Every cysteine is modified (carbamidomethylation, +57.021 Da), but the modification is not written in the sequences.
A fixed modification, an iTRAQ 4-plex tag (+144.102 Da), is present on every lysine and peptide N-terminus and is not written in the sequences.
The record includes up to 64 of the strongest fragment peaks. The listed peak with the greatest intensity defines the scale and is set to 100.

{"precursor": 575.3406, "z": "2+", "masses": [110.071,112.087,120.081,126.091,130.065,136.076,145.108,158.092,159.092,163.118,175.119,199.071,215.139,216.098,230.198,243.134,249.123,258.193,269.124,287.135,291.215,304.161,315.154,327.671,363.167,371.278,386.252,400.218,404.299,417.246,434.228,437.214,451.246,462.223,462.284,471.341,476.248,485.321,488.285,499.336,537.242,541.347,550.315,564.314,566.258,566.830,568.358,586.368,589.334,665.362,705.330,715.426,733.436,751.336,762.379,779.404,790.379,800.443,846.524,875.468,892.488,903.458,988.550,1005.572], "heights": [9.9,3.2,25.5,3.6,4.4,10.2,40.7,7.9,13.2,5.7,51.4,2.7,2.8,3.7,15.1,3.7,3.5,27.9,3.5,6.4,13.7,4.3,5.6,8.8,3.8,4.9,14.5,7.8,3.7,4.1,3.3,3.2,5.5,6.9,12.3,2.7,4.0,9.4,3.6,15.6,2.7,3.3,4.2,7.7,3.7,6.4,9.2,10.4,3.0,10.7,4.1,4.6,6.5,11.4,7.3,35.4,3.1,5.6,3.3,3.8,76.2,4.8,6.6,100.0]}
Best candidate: LLNTFLER
Estimated probability: 0.99
Calculated mass: 1148.6675 Da
Error: -0.8 ppm
Backbone bonds with an ion: 7 of 7
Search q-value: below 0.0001
Taxon: Mus musculus
Observed mass: 1148.667 Da
Order not fixed by the main ion series: none
Interpreted peaks: y7 at 892.488, y1 at 175.119, intact tag at 145.108, y6 at 779.404, b1 at 258.193, F immonium at 120.081, a1 at 230.198, y5 at 665.362, b4 at 586.368, b3 at 485.321, b4-H2O at 568.358, y1-NH3 at 158.092, y3-NH3 at 400.218, y4 at 564.314, y6-NH3 at 762.379, b5 at 733.436, prec-NH3(2+) at 566.830, y2-NH3 at 287.135, b2 at 371.278, b5-H2O at 715.426, y2 at 304.161, y3 at 417.246, internal-LNTF at 476.248, y7-NH3 at 875.468, internal-NTF at 363.167, internal-LE at 243.134, internal-NT at 216.098, internal-TF at 249.123, b6 at 846.524, R-NH3 immonium at 112.087, internal-LE-CO at 215.139

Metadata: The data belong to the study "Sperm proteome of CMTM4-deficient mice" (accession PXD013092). Origin (species): Mus musculus. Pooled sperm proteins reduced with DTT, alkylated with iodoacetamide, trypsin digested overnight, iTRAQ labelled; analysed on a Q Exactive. Proteolytic enzyme: trypsin. Mass spectrometer used: Q Exactive.